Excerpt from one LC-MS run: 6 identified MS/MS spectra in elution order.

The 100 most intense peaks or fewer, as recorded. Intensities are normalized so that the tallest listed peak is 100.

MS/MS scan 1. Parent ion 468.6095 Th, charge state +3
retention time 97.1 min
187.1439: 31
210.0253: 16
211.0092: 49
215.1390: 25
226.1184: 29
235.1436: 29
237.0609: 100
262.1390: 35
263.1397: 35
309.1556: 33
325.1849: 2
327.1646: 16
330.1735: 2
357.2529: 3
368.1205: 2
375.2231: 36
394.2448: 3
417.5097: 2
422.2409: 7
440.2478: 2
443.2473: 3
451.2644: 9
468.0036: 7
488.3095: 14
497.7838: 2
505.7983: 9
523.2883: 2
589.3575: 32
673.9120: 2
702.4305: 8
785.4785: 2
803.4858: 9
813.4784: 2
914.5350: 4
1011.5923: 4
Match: VYLPQTITILDK (prob. 99%)
Calculated monoisotopic mass: 1402.8072 Da
Order taken from the database: V1-Y2, L3-Q5, D11-K12
Matched peaks: 235.1436 a2, 262.1390 y2, 263.1397 b2, 309.1556 int. PQT-H2O, 327.1646 int. PQT, 375.2231 y3, 440.2478 int. LPQT, 443.2473 int. TILD, 488.3095 y4, 505.7983 y9-H2O(2+), 589.3575 y5, 702.4305 y6, 785.4785 y7-H2O, 803.4858 y7, 914.5350 y8-NH3, 1011.5923 b9-H2O

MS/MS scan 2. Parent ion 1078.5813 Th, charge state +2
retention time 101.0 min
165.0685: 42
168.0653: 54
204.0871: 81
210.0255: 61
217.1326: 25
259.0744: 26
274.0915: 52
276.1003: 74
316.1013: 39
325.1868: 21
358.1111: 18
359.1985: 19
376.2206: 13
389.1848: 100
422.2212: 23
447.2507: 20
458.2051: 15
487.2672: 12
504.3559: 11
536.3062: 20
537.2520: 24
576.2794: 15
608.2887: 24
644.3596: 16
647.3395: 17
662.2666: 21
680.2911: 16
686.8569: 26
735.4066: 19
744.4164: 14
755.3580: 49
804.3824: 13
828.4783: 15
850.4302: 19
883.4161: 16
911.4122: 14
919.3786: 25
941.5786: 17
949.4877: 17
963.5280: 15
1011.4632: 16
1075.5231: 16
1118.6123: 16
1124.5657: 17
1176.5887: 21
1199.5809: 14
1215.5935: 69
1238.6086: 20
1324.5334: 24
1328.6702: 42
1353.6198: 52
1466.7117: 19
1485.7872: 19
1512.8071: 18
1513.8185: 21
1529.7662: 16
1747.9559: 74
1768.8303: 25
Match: LKDSSIALLHDIDAQFEIK (prob. 90%)
Calculated monoisotopic mass: 2155.1525 Da
Order taken from the database: L1-I6, A7-L8, H10-D11, A14-Q15, F16-K19
Matched peaks: 536.3062 y4, 644.3596 b6, 647.3395 y5-NH3, 735.4066 y6, 828.4783 b8, 850.4302 y7, 941.5786 b9, 949.4877 y17-NH3(2+), 963.5280 y8, 1215.5935 y10, 1328.6702 y11, 1512.8071 y13, 1513.8185 y13 13C

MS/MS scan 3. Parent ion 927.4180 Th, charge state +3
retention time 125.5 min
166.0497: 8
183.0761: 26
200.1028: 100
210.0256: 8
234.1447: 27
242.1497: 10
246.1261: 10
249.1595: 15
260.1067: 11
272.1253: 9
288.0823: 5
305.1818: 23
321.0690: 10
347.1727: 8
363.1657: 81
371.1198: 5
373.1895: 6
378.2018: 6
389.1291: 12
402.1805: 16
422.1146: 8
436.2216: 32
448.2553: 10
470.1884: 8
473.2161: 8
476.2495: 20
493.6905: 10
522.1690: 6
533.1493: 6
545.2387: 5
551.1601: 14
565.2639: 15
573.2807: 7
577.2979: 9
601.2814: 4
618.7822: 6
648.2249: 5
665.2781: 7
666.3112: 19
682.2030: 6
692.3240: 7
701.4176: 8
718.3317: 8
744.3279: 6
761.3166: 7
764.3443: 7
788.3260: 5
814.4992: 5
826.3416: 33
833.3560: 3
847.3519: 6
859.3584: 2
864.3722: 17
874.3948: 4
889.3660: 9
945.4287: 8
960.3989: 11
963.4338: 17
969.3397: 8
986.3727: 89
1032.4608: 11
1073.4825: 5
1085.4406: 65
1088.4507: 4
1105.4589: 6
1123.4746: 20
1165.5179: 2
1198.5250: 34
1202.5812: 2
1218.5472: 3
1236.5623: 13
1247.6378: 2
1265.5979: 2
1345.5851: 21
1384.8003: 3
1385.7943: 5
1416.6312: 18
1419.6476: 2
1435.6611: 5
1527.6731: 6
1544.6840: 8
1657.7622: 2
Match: AQYITDGDVC[Carbamidomethyl]IQAFLVC[Carbamidomethyl]C[Carbamidomethyl]TEMASK (prob. 99%)
Calculated monoisotopic mass: 2779.2325 Da
Order taken from the database: A1-Q2, G7-D8, S23-K24
Matched peaks: 183.0761 b2-NH3, 200.1028 b2, 234.1447 y2, 242.1497 int. IQ, 260.1067 int. VC[Carbamidomethyl], 272.1253 int. GDV, 288.0823 int. DGD, 305.1818 y3, 321.0690 int. C[Carbamidomethyl]C[Carbamidomethyl], 347.1727 int. QAF, 363.1657 b3, 373.1895 int. VC[Carbamidomethyl]I, 378.2018 int. YIT, 389.1291 int. TDGD, 402.1805 int. C[Carbamidomethyl]IQ, 422.1146 int. C[Carbamidomethyl]C[Carbamidomethyl]T, 436.2216 y4, 448.2553 a4, 473.2161 int. C[Carbamidomethyl]IQA, 476.2495 b4, 493.6905 y8(2+), 522.1690 int. C[Carbamidomethyl]TEM, 551.1601 int. C[Carbamidomethyl]C[Carbamidomethyl]TE, 565.2639 y5, 577.2979 b5, 666.3112 y6, 692.3240 b6, 826.3416 y7, 847.3519 b8-NH3, 864.3722 b8, 945.4287 b9-H2O, 963.4338 b9, 969.3397 y8-NH3, 986.3727 y8, 1085.4406 y9, 1105.4589 b10-H2O, 1123.4746 b10, 1198.5250 y10, 1218.5472 b11-H2O, 1236.5623 b11, 1345.5851 y11, 1416.6312 y12, 1435.6611 b13, 1527.6731 y13-NH3, 1544.6840 y13, 1657.7622 y14

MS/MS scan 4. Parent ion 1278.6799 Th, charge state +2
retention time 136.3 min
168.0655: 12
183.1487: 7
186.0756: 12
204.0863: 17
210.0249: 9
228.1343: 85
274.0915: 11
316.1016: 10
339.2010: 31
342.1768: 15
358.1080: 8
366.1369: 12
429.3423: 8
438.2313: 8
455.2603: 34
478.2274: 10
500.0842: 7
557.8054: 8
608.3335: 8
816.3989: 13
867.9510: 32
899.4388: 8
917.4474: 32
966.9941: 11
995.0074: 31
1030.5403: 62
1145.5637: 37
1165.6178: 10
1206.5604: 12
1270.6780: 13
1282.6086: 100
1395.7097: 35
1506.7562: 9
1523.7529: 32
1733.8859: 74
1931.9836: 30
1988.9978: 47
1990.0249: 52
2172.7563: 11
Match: INLNLGPTPIQIHDLTYMFLSR (prob. 99%)
Calculated monoisotopic mass: 2555.3570 Da
Order taken from the database: I1-N2, L3-N4, P7-T8, P9-I10, Y17-R22
Matched peaks: 228.1343 b2, 339.2010 int. PIQ, 342.1768 int. NLN, 438.2313 b4-NH3, 455.2603 b4, 608.3335 b6-NH3, 816.3989 y6, 899.4388 y7-H2O, 917.4474 y7, 995.0074 y17(2+), 1030.5403 y8, 1145.5637 y9, 1282.6086 y10, 1395.7097 y11, 1506.7562 y12-NH3, 1523.7529 y12, 1733.8859 y14, 1931.9836 y16, 1988.9978 y17

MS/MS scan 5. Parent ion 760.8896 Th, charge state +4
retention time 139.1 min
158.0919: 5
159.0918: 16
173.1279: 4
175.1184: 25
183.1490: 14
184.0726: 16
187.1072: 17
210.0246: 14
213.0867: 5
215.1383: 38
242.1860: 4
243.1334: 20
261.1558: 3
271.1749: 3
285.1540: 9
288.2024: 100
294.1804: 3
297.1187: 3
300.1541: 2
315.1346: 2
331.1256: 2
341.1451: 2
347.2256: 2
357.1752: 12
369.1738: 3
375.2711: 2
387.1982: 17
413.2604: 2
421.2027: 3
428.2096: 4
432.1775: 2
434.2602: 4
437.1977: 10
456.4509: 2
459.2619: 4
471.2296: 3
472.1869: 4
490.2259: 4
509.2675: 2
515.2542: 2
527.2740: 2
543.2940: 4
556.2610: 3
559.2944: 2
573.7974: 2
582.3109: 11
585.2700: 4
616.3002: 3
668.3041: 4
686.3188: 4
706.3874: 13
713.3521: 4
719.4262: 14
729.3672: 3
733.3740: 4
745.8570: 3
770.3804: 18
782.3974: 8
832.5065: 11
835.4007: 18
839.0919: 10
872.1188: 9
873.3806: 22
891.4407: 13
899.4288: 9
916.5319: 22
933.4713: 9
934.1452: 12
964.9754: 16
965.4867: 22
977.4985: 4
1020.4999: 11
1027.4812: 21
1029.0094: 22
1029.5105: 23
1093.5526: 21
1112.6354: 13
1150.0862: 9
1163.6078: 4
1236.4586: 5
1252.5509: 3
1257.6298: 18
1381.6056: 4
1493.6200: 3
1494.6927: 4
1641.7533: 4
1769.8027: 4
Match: LENAVSELKQFIENFDRTQFVEDLR (prob. 99%)
Calculated monoisotopic mass: 3039.5302 Da
Order taken from the database: L1-E2, S6-K9, I12-E13, F15-D16, R17-D23
Matched peaks: 158.0919 y1-NH3, 175.1184 y1, 187.1072 int. VS, 215.1383 a2, 242.1860 int. LK, 243.1334 b2, 271.1749 y2-NH3, 285.1540 int. NAV, 288.2024 y2, 357.1752 b3, 428.2096 b4, 509.2675 b5-H2O, 527.2740 b5, 573.7974 y9-NH3(2+), 582.3109 y9(2+), 713.3521 y11(2+), 770.3804 y12(2+), 891.4407 y14(2+), 933.4713 y23(3+), 964.9754 y15(2+), 1020.4999 y16-NH3(2+), 1029.0094 y16(2+), 1029.5105 y16(2+) 13C, 1163.6078 y9, 1257.6298 y20(2+)

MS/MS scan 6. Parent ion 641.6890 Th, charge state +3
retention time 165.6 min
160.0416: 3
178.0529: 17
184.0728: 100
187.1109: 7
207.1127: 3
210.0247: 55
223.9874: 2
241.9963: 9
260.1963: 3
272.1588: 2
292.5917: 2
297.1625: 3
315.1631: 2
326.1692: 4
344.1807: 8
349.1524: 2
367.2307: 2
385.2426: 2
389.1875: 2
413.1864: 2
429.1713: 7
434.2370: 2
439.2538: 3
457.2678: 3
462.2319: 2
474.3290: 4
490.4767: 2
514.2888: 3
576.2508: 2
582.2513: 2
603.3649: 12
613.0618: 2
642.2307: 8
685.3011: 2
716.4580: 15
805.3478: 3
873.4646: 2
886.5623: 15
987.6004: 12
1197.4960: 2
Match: FSNLMETITGIIETLIK (prob. 99%)
Calculated monoisotopic mass: 1922.0435 Da
Order taken from the database: F1-N3, M5-I8, G10-I11, T14-L15, I16-K17
Matched peaks: 207.1127 a2, 260.1963 y2, 272.1588 int. ITG, 326.1692 int. ETI-H2O, 344.1807 int. ETI, 349.1524 b3, 385.2426 int. ITGI, 434.2370 a4, 457.2678 int. IIET, 462.2319 b4, 474.3290 y4, 576.2508 b5-NH3, 603.3649 y5, 716.4580 y6, 805.3478 b7-H2O, 886.5623 y8, 987.6004 y9

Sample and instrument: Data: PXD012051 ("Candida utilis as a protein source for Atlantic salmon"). Sample source (organism): Salmo salar. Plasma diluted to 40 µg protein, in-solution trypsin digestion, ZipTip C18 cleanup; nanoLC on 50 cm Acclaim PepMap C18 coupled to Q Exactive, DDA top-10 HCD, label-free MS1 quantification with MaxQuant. Conditions of this sample: material: blood plasma. Enzyme: trypsin. Acquired on Q Exactive.